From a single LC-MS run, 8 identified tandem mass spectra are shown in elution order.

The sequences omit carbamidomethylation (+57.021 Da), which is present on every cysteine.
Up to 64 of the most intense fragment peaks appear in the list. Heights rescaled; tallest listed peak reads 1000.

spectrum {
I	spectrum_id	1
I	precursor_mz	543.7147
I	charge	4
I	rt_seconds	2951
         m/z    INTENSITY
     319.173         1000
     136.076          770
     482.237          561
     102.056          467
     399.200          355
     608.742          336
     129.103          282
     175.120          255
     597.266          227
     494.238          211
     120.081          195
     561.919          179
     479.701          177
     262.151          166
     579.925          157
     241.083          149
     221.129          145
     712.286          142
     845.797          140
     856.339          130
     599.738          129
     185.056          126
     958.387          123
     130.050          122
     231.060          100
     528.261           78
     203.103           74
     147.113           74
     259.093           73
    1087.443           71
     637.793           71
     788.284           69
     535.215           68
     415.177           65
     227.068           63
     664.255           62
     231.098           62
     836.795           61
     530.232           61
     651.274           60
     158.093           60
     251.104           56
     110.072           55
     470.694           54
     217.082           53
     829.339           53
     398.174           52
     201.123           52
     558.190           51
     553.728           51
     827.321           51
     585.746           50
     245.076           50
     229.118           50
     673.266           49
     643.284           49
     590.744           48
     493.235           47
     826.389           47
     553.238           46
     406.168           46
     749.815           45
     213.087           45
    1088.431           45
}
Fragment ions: imm E 102.056, imm H 110.072, imm F 120.081, imm Y 136.076, y1-NH3 158.093, y1 175.120, internal ED-CO 217.082, internal ED-H2O 227.068, internal DD 231.060, internal EE-CO 231.098, internal EE-H2O 241.083, internal ED 245.076, internal EE 259.093, y2 262.151, y3 319.173, b10+++ 406.168, b7++ 415.177, b8-H2O++ 470.694, b8++ 479.701, y4 482.237, b4 528.261, b9-H2O++ 535.215, y5 597.266, b10-H2O++ 599.738, b10++ 608.742, b5 643.284, b11-H2O++ 664.255, b11++ 673.266, y6 712.286, b13++ 788.284, y7 827.321, b7 829.339, b14-H2O++ 836.795, b14++ 845.797, b8 958.387, b9 1087.443
Suggested sequence: KFN[+0.9840]HDGEEEEEDDDYGSR [0.99]
PTMs: deamidation on N3
Mass error: +4.5 ppm

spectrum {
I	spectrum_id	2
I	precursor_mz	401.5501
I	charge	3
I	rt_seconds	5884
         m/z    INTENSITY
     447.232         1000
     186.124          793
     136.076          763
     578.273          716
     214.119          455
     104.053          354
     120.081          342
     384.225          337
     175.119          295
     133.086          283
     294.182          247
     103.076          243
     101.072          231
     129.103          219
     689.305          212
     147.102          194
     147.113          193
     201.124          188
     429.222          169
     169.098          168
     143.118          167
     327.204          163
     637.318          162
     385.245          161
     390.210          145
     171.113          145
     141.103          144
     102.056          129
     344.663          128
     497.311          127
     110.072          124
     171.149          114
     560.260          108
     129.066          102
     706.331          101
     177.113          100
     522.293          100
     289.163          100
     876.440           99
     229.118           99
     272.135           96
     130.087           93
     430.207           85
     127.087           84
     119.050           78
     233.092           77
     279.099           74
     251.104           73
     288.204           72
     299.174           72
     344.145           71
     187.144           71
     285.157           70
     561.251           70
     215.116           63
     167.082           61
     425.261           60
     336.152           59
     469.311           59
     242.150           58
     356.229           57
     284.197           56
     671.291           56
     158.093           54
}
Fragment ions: imm Q 101.072, imm M 104.053, internal IG-CO 143.118, y1-NH3 158.093, internal IG 171.113, y1 175.119, a2 186.124, b2 214.119, y4-H2O++ 215.116, internal LQ 242.150, y2-NH3 272.135, internal IGL 284.197, y2 289.163, internal GLQ 299.174, b3 327.204, y6-H2O++ 344.663, a4 356.229, b4 384.225, y3 390.210, y4-H2O 429.222, y4-NH3 430.207, y4 447.232, a5 469.311, b5 497.311, y5-H2O 560.260, y5-NH3 561.251, y5 578.273, y6-NH3 689.305, y6 706.331, y8 876.440
Suggested sequence: NVIGLQMGTNR [0.99]
PTMs: none
Mass error: +3.9 ppm

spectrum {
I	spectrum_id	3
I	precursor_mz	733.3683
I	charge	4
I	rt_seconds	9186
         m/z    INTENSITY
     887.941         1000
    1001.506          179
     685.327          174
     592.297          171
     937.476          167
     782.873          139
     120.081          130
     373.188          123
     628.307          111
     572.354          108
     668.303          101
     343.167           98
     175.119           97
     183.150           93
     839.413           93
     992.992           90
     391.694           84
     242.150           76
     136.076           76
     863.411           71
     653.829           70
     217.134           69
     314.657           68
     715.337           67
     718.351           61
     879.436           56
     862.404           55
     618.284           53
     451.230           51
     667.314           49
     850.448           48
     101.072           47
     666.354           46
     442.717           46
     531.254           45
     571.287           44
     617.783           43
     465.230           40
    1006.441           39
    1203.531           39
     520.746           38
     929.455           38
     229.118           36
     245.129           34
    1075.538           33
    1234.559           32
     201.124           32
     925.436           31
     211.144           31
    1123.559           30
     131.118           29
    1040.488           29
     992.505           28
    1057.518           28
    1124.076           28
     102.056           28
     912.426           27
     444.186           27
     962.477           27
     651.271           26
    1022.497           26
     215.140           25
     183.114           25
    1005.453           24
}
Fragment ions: imm Q 101.072, imm E 102.056, imm F 120.081, imm Y 136.076, y1 175.119, internal PI-CO 183.150, internal DL-CO 201.124, internal PI 211.144, internal PF-CO 217.134, internal DL 229.118, b2 242.150, internal PF 245.129, internal PFQ 373.188, internal TNNN 444.186, b5 571.287, y5 572.354, y15+++ 592.297, y11++ 653.829, b6-H2O 667.314, b6-NH3 668.303, b6 685.327, y12++ 718.351, y13++ 782.873, y14++ 839.413, y7 850.448, y15-NH3++ 879.436, y15++ 887.941, b8-NH3 912.426, b8 929.455, y16++ 937.476, y17-H2O++ 992.505, y17-NH3++ 992.992, y17++ 1001.506, y9 1022.497, b9-NH3 1040.488, b9 1057.518, y19++ 1123.559
Suggested sequence: IQTNNNPFQVPIEEQRGDYDLNAVR [0.99]
PTMs: none
Mass error: +4.2 ppm

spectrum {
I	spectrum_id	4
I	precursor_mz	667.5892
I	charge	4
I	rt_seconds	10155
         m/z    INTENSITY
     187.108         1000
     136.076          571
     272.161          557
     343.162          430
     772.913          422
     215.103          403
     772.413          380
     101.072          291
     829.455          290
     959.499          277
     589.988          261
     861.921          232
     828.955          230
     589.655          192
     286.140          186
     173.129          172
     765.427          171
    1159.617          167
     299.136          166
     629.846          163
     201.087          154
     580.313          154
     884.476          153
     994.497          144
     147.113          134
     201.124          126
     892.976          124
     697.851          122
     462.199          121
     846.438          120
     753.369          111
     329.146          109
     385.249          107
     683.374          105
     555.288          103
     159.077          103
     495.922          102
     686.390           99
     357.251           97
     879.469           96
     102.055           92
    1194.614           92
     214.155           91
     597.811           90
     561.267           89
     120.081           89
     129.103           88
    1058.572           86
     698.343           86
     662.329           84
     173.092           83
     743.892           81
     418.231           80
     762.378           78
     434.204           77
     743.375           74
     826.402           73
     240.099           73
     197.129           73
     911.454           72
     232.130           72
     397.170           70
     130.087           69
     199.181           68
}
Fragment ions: imm Q 101.072, imm E 102.055, y1-H2O 129.103, y1-NH3 130.087, imm Y 136.076, y1 147.113, b2 159.077, y2-NH3 201.124, b3 272.161, internal PSN 299.136, internal AEQ 329.146, internal IDN 343.162, a4 357.251, b4 385.249, y4 418.231, internal PSNY 462.199, y5 555.288, internal PSNYV 561.267, y11++ 597.811, y12++ 662.329, b7 683.374, y13++ 697.851, y14-NH3++ 753.369, y7 765.427, y15++ 826.402, b8 846.438, y16++ 861.921, y8 879.469, y17++ 911.454, y9 994.497, y11 1194.614
Suggested sequence: TGLIPSNYVAEQAESIDNPLHEAAK [0.99]
PTMs: none
Mass error: +3.3 ppm

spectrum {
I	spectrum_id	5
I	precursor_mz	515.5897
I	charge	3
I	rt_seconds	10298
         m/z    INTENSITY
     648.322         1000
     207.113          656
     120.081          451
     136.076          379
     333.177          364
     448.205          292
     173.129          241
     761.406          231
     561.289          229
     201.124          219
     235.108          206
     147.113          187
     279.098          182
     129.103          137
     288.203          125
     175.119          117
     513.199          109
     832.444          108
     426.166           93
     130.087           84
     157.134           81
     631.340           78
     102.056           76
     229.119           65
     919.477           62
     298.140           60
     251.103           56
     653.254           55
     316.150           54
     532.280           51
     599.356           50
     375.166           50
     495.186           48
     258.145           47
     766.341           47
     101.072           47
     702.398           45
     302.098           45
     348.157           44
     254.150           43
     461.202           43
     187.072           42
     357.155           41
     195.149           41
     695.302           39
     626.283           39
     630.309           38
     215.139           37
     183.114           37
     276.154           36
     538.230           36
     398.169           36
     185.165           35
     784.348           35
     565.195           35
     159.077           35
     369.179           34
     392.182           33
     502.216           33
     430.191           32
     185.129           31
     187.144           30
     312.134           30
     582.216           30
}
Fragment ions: imm E 102.056, imm F 120.081, y1-H2O 129.103, y1-NH3 130.087, imm Y 136.076, y1 147.113, internal AI-CO 157.134, internal SA 159.077, internal LS-CO 173.129, internal LS-H2O 183.114, internal AI 185.129, internal GE 187.072, internal LS 201.124, a2 207.113, internal DL 229.119, b2 235.108, internal YD-CO 251.103, y2-H2O 258.145, y2 276.154, internal YD 279.098, internal DGE 302.098, y3-NH3 316.150, y3 333.177, internal YDL 392.182, b3 398.169, internal FYD 426.166, y4-H2O 430.191, y4 448.205, b4-H2O 495.186, b4 513.199, y5 561.289, b5 626.283, y6-H2O 630.309, y6 648.322, b6-H2O 695.302, y7 761.406, b7-H2O 766.341, b7 784.348, y8 832.444, y9 919.477
Suggested sequence: SFYDLSAISLDGEK [0.99]
PTMs: none
Mass error: +4.3 ppm

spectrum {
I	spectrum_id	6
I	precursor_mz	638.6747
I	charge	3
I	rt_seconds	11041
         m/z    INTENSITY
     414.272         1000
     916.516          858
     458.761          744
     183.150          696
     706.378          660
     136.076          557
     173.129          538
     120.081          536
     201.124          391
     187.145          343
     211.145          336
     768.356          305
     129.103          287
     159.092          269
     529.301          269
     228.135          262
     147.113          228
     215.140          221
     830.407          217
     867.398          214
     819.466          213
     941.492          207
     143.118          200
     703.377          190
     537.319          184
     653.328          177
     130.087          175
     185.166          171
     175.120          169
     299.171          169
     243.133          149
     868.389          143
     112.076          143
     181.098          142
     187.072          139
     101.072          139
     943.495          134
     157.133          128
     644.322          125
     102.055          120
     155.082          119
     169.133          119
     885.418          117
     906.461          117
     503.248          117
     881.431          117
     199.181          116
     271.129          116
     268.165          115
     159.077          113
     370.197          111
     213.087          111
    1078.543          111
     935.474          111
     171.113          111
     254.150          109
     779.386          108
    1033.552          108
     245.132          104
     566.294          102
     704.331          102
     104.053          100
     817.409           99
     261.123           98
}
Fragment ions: imm E 102.055, y1-H2O 129.103, y1-NH3 130.087, imm Y 136.076, y1 147.113, imm W 159.092, b2 228.135, internal PGL 268.165, b3 299.171, y4 414.272, y8++ 458.761, internal PIYE 503.248, y6 706.378, y7 819.466, b8-H2O 867.398, b8-NH3 868.389, b8 885.418, y8 916.516
Suggested sequence: INAWN[+0.9840]SPTLPIYEPGLK [0.99]
PTMs: deamidation on N5
Mass error: +4.6 ppm

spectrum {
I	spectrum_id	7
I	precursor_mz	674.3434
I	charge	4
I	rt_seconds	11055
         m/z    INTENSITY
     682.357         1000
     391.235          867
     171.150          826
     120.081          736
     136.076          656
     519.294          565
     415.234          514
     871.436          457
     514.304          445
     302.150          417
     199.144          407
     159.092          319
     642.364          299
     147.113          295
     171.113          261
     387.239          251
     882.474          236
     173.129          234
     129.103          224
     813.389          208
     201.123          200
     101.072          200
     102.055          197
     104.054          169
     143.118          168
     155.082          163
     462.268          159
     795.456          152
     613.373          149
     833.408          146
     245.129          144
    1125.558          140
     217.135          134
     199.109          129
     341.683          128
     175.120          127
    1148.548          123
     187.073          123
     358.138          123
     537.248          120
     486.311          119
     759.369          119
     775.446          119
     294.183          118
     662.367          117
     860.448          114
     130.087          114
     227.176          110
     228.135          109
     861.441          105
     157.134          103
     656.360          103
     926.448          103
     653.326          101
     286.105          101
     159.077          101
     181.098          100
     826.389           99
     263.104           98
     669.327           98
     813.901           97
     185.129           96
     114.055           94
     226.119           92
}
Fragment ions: imm Q 101.072, imm E 102.055, imm F 120.081, y1-H2O 129.103, y1-NH3 130.087, imm Y 136.076, y1 147.113, internal PG 155.082, internal TG 159.077, internal PT-CO 171.113, a2 171.150, internal SI-CO 173.129, internal PT-H2O 181.098, internal GE 187.073, internal PT 199.109, b2 199.144, internal SI 201.123, internal PF-CO 217.135, internal GAP 226.119, internal VQ 228.135, internal PF 245.129, y2 294.183, internal PGF 302.150, y6++ 341.683, internal QGGD 358.138, y3 391.235, internal PGFI 415.234, y4 462.268, internal PGFIV 514.304, y5 519.294, b6 613.373, internal PGFIVQ 642.364, y6 682.357, y17++ 813.389, y8 882.474, y11 1125.558
Suggested sequence: VVPGFIVQGGDPTGTGSGGESIYGAPFK [0.90]
PTMs: none
Mass error: +4.0 ppm

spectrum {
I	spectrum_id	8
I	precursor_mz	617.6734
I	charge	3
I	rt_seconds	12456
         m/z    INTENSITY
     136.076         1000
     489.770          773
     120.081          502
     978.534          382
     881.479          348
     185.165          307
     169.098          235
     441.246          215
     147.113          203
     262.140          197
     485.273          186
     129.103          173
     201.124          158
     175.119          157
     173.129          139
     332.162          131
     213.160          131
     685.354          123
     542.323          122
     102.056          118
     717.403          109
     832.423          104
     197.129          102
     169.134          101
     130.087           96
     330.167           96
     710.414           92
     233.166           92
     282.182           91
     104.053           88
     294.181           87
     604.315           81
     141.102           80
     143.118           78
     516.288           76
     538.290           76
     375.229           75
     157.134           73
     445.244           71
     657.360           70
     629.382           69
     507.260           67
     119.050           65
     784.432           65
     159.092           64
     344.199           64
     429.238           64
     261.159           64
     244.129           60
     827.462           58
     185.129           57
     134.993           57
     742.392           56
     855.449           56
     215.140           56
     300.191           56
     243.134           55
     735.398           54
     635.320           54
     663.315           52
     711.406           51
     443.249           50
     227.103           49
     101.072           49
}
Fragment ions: imm E 102.056, imm F 120.081, y1-H2O 129.103, y1-NH3 130.087, imm Y 136.076, internal PA-CO 141.102, y1 147.113, internal PA 169.098, internal PV-CO 169.134, internal SL-CO 173.129, a2 185.165, internal PV 197.129, internal SL 201.124, b2 213.160, internal LE-CO 215.140, internal EP 227.103, internal LE 243.134, y2-H2O 244.129, y2 262.140, b3-H2O 282.182, internal PPV 294.181, b3 300.191, internal SLE 330.167, internal PAY 332.162, internal PVF 344.199, y3 375.229, internal VSLE 429.238, y7++ 441.246, y8++ 489.770, internal PVFY 507.260, y4 538.290, b5 542.323, internal PPVFY 604.315, y5 685.354, b7 710.414, internal PPVFYL 717.403, y6 784.432, b8-H2O 855.449, y7 881.479, y8 978.534
Suggested sequence: IVSLEPAYPPVFYLN[+0.9840]K [0.99]
PTMs: deamidation on N15
Mass error: +6.4 ppm

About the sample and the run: The sample originates from Homo sapiens. Digested with trypsin. Acquired with HCD fragmentation.